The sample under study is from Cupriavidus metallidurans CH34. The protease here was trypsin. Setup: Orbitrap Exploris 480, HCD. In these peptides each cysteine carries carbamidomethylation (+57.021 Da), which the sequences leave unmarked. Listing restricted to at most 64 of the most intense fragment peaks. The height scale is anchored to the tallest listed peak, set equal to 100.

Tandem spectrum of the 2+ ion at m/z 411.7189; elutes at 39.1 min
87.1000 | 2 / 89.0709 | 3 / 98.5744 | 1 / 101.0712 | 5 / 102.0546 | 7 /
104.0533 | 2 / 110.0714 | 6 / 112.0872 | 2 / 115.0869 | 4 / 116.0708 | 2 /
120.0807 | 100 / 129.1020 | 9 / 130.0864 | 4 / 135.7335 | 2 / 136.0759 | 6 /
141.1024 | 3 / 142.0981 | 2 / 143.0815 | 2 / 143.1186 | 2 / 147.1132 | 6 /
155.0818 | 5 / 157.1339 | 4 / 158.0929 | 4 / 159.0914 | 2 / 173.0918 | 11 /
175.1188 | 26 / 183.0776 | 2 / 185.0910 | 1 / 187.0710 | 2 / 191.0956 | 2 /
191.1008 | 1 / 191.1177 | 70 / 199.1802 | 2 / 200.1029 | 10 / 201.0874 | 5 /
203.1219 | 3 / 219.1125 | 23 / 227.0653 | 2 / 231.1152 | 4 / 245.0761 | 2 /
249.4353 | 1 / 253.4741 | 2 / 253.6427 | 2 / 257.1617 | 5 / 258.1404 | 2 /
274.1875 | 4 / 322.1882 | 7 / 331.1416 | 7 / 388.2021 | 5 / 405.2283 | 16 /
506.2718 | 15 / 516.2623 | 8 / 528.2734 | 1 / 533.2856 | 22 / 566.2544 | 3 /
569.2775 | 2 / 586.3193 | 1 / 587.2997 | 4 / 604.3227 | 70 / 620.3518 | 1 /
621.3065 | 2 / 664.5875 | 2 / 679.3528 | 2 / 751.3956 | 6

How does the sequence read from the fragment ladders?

The precursor sits at m/z 411.7189 with charge 2+, so the neutral mass is 821.423 Da.

Beginning at water plus a proton (19.018), read the y ions from the C-terminus:
y1 175.1188: +156.1010 = R
y2 274.1875: +99.0687 = V
y3 405.2283: +131.0408 = M
y4 533.2856: +128.0573 = Q
y5 604.3227: +71.0371 = A
y6 751.3956: +147.0729 = F
Last y ion to whole peptide (MH+): 71.03 = A

Result: AFAQMVR, 821.422 Da (calculated).

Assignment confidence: 99%
Marked peaks: imm Q 101.0712, imm M 104.0533, imm R-NH3 112.0872, imm F 120.0807, y1-NH3 158.0929, y1 175.1188, a2 191.1177, int(AQ) 200.1029, int(MV-CO) 203.1219, b2 219.1125, int(MV) 231.1152, y2-NH3 257.1617, y2 274.1875, int(AQM) 331.1416, y3-NH3 388.2021, y3 405.2283, y4-NH3 516.2623, y4 533.2856, y5-NH3 587.2997, y5 604.3227, y6 751.3956